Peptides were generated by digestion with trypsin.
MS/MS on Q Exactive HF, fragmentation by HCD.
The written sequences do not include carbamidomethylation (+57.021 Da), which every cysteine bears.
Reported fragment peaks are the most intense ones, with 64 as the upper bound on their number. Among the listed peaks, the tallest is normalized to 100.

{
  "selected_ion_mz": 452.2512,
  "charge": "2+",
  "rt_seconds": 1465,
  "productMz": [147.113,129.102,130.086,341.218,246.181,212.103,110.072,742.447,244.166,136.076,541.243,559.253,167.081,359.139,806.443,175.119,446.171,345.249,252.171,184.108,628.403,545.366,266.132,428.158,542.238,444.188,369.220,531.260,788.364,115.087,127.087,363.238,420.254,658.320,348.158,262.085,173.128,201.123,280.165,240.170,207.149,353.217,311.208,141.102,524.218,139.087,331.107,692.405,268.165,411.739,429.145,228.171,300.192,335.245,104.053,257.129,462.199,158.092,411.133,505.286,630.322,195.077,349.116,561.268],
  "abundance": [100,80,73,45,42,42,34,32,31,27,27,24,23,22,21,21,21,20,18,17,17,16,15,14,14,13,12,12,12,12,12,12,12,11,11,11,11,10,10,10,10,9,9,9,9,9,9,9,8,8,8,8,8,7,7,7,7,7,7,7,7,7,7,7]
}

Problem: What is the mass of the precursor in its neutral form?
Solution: 902.488 Da. Working: subtract the proton mass 1.00728 from the m/z, then multiply by 2.

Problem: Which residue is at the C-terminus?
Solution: Lysine, K.

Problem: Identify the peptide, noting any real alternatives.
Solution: PNM(ox)SIVVK
Posterior probability: 0.99
Other candidates: n/a

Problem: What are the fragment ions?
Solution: 104.053 immonium M, 129.102 y1-H2O, 130.086 y1-NH3, 147.113 y1, 173.128 internal SI-CO, 184.108 a2, 195.077 b2-NH3, 201.123 internal SI, 212.103 b2, 228.171 y2-H2O, 246.181 y2, 262.085 internal NM(ox), 300.192 internal SIV, 331.107 internal NM(ox)S-H2O, 345.249 y3, 348.158 internal M(ox)SI, 349.116 internal NM(ox)S, 359.139 b3, 420.254 precursor-CH4SO++, 428.158 b4-H2O, 429.145 b4-NH3, 446.171 b4, 462.199 internal NM(ox)SI, 531.260 a5, 541.243 b5-H2O, 545.366 y5, 559.253 b5, 628.403 y6-CH4SO, 658.320 b6, 692.405 y6, 742.447 y7-CH4SO, 806.443 y7

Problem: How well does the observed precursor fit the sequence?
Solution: The error is -1.9 ppm, given a calculated m/z of 452.2520.

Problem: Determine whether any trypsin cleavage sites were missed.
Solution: Missed cleavages: none.

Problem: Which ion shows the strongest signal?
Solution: What appears at m/z 147.113 is y1, namely the last residue (K), charge 1+.

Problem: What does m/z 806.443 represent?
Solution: m/z 806.443, ion y7, the last 7 residues (NMSIVVK), charge 1+.